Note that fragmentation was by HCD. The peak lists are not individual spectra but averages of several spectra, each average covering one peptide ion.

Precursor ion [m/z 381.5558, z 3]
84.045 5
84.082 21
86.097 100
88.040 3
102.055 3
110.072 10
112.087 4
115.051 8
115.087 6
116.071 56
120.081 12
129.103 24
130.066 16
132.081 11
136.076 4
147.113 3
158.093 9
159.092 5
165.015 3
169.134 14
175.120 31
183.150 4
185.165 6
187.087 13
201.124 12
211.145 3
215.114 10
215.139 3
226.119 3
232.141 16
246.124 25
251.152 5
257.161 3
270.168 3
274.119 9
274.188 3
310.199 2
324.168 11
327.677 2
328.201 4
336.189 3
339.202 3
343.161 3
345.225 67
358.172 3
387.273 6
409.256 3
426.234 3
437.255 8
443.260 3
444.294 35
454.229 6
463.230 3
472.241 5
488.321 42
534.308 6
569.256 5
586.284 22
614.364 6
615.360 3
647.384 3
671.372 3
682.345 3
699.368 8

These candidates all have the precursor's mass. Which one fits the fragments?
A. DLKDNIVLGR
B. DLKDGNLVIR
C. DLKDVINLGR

Pick A, DLKDNIVLGR. Matched b and y fragment ions: 7 for A, 3 for B and 4 for C.

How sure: 0.99
Annotated peaks: 84.082: immonium K-NH3, 86.097: immonium L/I, 88.040: a1, 112.087: immonium R-NH3, 158.093: y1-NH3, 175.120: y1, 201.124: a2, 215.114: y2-NH3, 232.141: y2, 328.201: y3-NH3, 339.202: b3-H2O, 343.161: internal DNI, 345.225: y3, 358.172: internal KDN, 444.294: y4, 454.229: b4-H2O, 472.241: b4, 569.256: b5-NH3, 586.284: b5, 671.372: a6, 682.345: b6-NH3, 699.368: b6